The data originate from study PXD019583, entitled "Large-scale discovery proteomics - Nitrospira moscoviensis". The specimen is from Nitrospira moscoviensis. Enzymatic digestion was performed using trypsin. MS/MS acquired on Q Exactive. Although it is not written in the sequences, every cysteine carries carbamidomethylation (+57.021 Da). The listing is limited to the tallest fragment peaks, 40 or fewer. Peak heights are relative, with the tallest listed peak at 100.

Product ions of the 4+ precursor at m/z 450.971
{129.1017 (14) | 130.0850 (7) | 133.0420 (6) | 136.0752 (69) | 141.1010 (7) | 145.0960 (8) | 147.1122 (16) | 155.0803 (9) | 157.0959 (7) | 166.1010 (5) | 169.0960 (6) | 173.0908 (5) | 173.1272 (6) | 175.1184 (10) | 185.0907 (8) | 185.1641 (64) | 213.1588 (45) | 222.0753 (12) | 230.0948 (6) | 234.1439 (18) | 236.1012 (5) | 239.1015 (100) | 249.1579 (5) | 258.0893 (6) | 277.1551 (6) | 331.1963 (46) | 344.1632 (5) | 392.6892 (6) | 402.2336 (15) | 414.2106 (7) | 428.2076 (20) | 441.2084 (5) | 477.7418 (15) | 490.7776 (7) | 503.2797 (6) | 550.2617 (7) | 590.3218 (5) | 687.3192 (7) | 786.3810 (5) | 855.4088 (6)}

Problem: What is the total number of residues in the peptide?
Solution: 17 amino acid residues.

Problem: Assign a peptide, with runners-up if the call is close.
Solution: VPSDLHHPAPCSTAPSK (99%)

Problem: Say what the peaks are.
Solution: {"147.1122": "y1", "234.1439": "y2", "331.1963": "y3", "166.1010": "y3++", "402.2336": "y4", "503.2797": "y5", "786.3810": "b7", "477.7418": "b9++", "129.1017": "y1-H2O", "130.0850": "y1-NH3", "157.0959": "y3-H2O++", "550.2617": "internal-PSDLH", "687.3192": "internal-PSDLHH", "133.0420": "imm C(cam)"}

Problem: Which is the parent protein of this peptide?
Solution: Pentapeptide repeat protein (NITMOv2_3836, A0A0K2GGY8), residues 449 to 465.

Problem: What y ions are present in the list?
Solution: y1, y2, y3, y4 and y5.